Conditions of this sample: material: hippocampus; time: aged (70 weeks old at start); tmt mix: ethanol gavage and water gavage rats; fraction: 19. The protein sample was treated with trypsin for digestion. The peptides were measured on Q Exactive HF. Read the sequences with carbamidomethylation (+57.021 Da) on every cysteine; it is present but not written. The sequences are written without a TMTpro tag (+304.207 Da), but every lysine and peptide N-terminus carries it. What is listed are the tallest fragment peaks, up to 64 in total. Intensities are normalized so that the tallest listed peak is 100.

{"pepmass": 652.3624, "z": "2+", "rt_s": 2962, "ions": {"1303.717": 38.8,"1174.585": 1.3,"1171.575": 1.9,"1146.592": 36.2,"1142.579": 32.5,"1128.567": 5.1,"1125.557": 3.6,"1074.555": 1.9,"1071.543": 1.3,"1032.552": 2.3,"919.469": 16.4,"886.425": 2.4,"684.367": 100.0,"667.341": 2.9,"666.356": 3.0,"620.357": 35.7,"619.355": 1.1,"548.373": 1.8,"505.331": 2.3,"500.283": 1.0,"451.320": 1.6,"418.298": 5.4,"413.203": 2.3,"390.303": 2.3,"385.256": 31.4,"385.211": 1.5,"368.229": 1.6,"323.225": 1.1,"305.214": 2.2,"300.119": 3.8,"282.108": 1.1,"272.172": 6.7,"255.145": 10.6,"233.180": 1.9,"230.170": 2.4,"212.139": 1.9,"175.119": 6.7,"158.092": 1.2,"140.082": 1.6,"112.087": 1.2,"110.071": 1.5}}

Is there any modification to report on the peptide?
No, there is none to report.

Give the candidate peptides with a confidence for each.
1. LSDPSDLPR	99%

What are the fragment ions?
112.09 = immonium R-NH3, 158.09 = y1-NH3, 175.12 = y1, 255.15 = y2-NH3, 272.17 = y2, 282.11 = SDP-H2O internal, 300.12 = SDP internal, 305.21 = tag ion, 368.23 = y3-NH3, 385.26 = y3, 390.30 = a1, 413.20 = PSDL internal, 418.30 = b1, 500.28 = y4, 505.33 = b2, 620.36 = b3, 666.36 = y6-H2O, 667.34 = y6-NH3, 684.37 = y6, 886.43 = y8, 919.47 = b6, 1032.55 = b7, 1303.72 = precursor